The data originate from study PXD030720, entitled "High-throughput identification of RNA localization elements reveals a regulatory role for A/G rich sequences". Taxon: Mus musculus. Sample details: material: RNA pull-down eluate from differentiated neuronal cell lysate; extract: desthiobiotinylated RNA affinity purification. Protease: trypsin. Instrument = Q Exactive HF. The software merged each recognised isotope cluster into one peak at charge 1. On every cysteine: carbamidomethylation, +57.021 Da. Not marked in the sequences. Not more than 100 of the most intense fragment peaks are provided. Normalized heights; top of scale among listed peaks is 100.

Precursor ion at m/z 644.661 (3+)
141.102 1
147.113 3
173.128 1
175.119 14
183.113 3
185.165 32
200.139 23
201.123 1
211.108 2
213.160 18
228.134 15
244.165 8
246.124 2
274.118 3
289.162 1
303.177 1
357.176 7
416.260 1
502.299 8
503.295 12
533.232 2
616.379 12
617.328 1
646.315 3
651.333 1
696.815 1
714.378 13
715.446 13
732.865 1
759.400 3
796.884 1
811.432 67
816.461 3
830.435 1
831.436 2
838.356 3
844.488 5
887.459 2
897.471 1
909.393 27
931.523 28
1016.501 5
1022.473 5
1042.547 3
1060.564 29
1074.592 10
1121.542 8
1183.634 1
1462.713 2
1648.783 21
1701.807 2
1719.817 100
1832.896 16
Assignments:
y16	1719.817
y7	811.432
a2	185.165
y15	1648.783
b2	213.160
y17	1832.896
y1	175.119
y6	714.378
y4	502.299
b11	1121.542
LS-18 internal	183.113
y13	1462.713
y16-18	1701.807
LS-28 internal	173.128
LS internal	201.123
y5	617.328
Call: VLAGETLSVNDPPDVLDR with a sodium ion in place of a proton (+21.982 Da) (unlocalised)
Chance of being right: 90%
Protein: Interleukin enhancer-binding factor 3 (Ilf3, Q9Z1X4)
Protein positions: 183-200
Species: Mus musculus
Measured neutral mass: 1930.961 Da